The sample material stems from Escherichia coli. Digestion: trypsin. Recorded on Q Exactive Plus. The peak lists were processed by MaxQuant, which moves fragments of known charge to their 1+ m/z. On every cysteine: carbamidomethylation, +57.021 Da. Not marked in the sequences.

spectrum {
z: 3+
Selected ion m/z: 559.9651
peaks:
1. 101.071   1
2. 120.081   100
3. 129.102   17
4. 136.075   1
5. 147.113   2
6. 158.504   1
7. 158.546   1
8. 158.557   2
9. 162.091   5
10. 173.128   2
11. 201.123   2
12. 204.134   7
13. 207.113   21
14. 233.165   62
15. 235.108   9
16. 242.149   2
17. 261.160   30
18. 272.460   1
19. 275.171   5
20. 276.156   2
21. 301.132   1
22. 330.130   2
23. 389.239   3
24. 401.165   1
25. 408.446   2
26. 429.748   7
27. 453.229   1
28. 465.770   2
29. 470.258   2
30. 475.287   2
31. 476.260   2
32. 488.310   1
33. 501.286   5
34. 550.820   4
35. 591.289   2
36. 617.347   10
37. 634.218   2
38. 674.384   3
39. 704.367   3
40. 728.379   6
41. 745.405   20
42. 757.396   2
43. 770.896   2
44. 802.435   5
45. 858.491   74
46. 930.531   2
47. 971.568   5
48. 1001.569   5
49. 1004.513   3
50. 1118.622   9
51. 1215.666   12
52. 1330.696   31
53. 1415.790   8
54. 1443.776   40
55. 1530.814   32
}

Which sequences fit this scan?
FSIDDVAKQAQSLAGK, secure, 99%

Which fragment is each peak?
120.08 = imm(F), 1443.78 = y14, 1530.81 = y15, 1330.70 = y13, 207.11 = a2, 129.10 = y1-H2O, 1215.67 = y12, 235.11 = b2, 204.13 = y2, 275.17 = y3, 1001.57 = y10, 501.29 = y10++, 802.44 = y8, 550.82 = y11++, 1004.51 = b9, 674.38 = y7, 330.13 = internal DDV, 147.11 = y1, 930.53 = y9, 465.77 = y9++, 201.12 = internal SI, 173.13 = internal SI-CO, 242.15 = internal LAG, 475.29 = y5, 101.07 = imm(Q), 401.17 = internal DDVA

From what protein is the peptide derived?
Glucans biosynthesis protein G (mdoG, P67556), residues 23 to 38.

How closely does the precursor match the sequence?
Theoretical m/z = 559.9651, thus error = +0.1 ppm.

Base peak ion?
The peak at m/z 120.081 is the ion imm(F), which here means the immonium ion of phenylalanine.